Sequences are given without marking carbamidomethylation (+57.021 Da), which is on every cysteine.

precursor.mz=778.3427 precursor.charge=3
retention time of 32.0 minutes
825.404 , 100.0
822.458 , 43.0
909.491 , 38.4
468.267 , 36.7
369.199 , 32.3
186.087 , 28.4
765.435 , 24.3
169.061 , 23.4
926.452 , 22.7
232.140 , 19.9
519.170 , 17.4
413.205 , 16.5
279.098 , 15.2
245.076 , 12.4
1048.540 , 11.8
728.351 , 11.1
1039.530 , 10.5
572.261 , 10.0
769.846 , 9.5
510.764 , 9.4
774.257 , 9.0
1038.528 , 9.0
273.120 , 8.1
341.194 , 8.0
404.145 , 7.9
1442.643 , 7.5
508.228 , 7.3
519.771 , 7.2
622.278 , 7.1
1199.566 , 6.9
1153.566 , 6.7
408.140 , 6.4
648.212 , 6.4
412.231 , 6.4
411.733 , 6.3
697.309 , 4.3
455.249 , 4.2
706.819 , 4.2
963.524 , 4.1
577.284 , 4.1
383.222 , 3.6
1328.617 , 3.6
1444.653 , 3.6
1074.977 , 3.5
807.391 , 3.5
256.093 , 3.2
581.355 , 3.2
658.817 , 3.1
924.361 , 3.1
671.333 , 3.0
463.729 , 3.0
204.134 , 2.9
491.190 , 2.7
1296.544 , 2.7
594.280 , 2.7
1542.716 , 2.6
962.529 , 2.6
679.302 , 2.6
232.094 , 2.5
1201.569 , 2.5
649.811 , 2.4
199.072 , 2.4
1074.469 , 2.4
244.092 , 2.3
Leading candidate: GQSGSCVDVNECLTPGVCAHGK with an M+1 precursor (probable, 90%)
Elemental formula: C92H150N30O35S3 | Calculated mass: 2331.0042 Da | Matched intensity: 41% | Bond coverage: 14 of 21 | Source protein: Latent-transforming growth factor beta-binding protein 2 (LTBP2, Q14767) | Position in protein: 1003-1024 | Organism: Homo sapiens | Observed mass: 2332.006 Da (M+1 peak) | Order not shown by the fragments: G1-Q2, G4-V9, G21-K22
Peak labels: 825.40 y(8), 186.09 b(2), 169.06 b(2)-NH3, 926.45 y(9), 413.21 y(8)²⁺, 728.35 y(7), 1039.53 y(10), 572.26 y(5), 273.12 b(3), 341.19 y(3), 1442.64 y(13), 622.28 int. PGVCAH, 1199.57 y(11), 412.23 y(4), 1328.62 y(12), 256.09 b(3)-NH3, 671.33 y(6), 463.73 y(9)²⁺, 204.13 y(2), 232.09 int. SGS, 244.09 int. NE

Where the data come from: The sample originates from Homo sapiens. Sample conditions: strain: primary adipose-derived stem cells; medium: StemPro E8 serum- and albumin-free medium; time: 24 h preconditioning; method: nanoUPLC C18 reversed phase, Q Exactive Plus, positive mode, label-free. Protease used: trypsin. Fragmentation: HCD.